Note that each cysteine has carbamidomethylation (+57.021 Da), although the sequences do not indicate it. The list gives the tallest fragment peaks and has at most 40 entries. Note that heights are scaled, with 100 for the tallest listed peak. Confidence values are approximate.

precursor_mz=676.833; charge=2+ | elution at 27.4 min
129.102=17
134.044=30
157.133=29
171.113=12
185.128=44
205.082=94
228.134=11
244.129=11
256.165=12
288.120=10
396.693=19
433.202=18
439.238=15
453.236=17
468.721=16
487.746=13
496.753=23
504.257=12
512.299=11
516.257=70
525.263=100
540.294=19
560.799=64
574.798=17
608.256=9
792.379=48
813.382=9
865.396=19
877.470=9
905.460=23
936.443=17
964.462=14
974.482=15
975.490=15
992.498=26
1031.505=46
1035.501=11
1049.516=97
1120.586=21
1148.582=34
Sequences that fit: {"IAAFHHDLSGVAD": "99%"}
PTMs: none | Theoretical neutral mass: 1351.6521 Da | Explained intensity: 80% | Bonds covered: 9 of 12 | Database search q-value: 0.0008 | Source protein: Secretion system C-terminal sorting domain-containing protein (Fjoh_2150, A5FHZ4) | Protein positions: 133-145 | Organism: Flavobacterium johnsoniae | Neutral mass: 1351.651 Da
Explained peaks: 134.044 [y1]; 157.133 [a2]; 171.113 [internal VA]; 185.128 [b2]; 205.082 [y2]; 228.134 [internal GVA]; 244.129 [internal SGV]; 256.165 [b3]; 396.693 [b7 2+]; 453.236 [b8 2+]; 487.746 [b9-H2O 2+]; 496.753 [b9 2+]; 512.299 [a5]; 516.257 [b10-H2O 2+]; 525.263 [b10 2+]; 540.294 [b5]; 574.798 [b11 2+]; 792.379 [b7]; 813.382 [y8]; 877.470 [a8]; 905.460 [b8]; 974.482 [b9-H2O]; 975.490 [b9-H2O 13C]; 992.498 [b9]; 1031.505 [b10-H2O]; 1049.516 [b10]; 1120.586 [a11]; 1148.582 [b11]

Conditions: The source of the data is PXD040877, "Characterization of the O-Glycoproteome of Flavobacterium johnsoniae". Organism of origin: Flavobacterium johnsoniae UW101. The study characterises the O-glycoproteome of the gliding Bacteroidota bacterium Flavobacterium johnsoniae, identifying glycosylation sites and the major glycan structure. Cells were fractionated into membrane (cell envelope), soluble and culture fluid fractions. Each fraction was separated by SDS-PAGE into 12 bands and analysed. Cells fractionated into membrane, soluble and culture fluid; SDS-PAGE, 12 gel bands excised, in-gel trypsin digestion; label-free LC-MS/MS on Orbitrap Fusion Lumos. Conditions of this sample: strain: UW101; extract: SDS-PAGE gel bands, trypsin digest. Protease for the digest: trypsin. Instrument of acquisition: Orbitrap Fusion Lumos.